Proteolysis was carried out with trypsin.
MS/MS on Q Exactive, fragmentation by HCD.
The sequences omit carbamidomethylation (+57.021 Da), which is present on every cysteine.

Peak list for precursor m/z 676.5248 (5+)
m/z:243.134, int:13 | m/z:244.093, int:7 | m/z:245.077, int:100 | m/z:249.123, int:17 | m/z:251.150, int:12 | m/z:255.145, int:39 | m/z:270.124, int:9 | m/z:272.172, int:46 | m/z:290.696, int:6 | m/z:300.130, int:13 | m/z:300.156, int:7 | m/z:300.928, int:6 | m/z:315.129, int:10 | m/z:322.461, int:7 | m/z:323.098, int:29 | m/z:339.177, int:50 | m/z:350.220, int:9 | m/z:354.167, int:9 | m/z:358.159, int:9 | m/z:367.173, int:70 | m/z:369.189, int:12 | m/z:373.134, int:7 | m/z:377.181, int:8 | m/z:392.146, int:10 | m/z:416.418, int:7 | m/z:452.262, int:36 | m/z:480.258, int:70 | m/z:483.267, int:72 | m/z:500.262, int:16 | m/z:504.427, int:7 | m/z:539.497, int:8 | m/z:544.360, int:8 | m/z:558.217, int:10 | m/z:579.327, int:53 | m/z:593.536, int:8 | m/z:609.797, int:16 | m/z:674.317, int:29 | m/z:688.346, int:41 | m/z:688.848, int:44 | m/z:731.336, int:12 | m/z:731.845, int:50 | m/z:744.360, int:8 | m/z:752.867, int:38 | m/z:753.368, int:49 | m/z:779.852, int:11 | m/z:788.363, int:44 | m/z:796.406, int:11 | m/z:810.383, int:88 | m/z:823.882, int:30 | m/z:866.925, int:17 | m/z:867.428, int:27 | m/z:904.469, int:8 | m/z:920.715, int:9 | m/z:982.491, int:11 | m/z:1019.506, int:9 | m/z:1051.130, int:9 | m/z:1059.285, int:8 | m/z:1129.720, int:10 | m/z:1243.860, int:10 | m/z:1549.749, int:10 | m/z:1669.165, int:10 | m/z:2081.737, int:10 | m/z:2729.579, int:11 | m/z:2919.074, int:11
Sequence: TGAHLVSTHNAEENNALDEFTQWSSRPNPR
Assignment confidence: high, 99%
Alternative assignments: -
Modified residues: none | Chemical formula: C143H216N46O50 | Calculated mass: 3377.5773 Da | Mass error: +3.0 ppm | Share of listed intensity explained: 80% | Stretches of unproven order: T1-H4, S7-H9, N10-E12, F20-Q22, W23-R26, P27-N28, P29-R30
Matched peaks: 244.09: int EN, 245.08: int DE, 249.12: int FT, 251.15: int HL, 255.15: y2-NH3, 272.17: y2, 300.13: int NNA, 300.16: int ALD, 315.13: int NAE, 339.18: a4, 350.22: int HLV, 358.16: int LDE, 367.17: b4, 369.19: y3-NH3, 373.13: int EEN, 377.18: int FTQ, 392.15: int DEF, 452.26: a5, 480.26: b5, 483.27: y4, 500.26: y8++, 579.33: b6, 609.80: b12++, 674.32: b13++, 688.35: y11++, 688.85: y11++ 13C, 731.34: b14++, 744.36: y12-NH3++, 752.87: y12++, 753.37: y12++ 13C, 779.85: b15-NH3++, 788.36: b15++, 796.41: y7-NH3, 810.38: y13++, 823.88: b16++, 866.93: y14++, 867.43: y14++ 13C, 904.47: b9, 982.49: y8-NH3